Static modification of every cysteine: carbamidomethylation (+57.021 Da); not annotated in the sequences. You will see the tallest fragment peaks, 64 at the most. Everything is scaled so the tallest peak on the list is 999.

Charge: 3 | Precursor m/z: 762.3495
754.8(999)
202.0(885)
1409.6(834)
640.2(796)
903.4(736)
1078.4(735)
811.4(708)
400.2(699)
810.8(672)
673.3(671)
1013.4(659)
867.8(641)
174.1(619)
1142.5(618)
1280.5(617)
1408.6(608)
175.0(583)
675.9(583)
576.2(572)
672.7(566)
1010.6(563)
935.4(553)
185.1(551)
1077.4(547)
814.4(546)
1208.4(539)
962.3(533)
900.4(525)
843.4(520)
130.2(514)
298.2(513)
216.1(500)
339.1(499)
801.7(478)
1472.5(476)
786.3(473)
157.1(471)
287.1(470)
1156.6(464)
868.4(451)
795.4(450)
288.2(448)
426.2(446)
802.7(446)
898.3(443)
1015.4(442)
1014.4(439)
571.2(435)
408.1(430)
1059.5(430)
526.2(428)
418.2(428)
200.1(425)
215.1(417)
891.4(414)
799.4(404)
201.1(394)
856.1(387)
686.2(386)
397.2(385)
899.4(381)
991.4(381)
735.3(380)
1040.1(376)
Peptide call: NSSQAILVEHEDYLCM[Oxidation]GFR (prob. 0.99)
Modified residues: oxidation on M16; Molecular formula: C97H149N27O33S2; Calculated monoisotopic mass: 2284.0253 Da; Observed mass: 2284.027 Da; Order not shown by the fragments: N1-S2, S3-Q4, A5-I6, H10-E11, M16-R19
Peaks accounted for: {"y4": 526.2, "y5": 686.2, "y6": 799.4, "y7": 962.3, "y8": 1077.4, "y10++": 672.7, "y11": 1472.5, "y12++": 786.3, "y13++": 843.4, "y15++": 935.4, "b2": 202.0, "b11": 1208.4, "a2": 174.1}

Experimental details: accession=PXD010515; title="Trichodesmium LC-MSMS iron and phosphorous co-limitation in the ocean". Sample species: Trichodesmium erythraeum IMS101. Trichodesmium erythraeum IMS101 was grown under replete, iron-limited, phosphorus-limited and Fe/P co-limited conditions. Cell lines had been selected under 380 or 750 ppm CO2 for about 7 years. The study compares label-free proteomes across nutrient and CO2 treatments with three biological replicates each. Sample conditions: strain: IMS101. The digesting enzyme was trypsin. Data were collected on Orbitrap Fusion. Fragment m/z values are accurate only to about 0.5.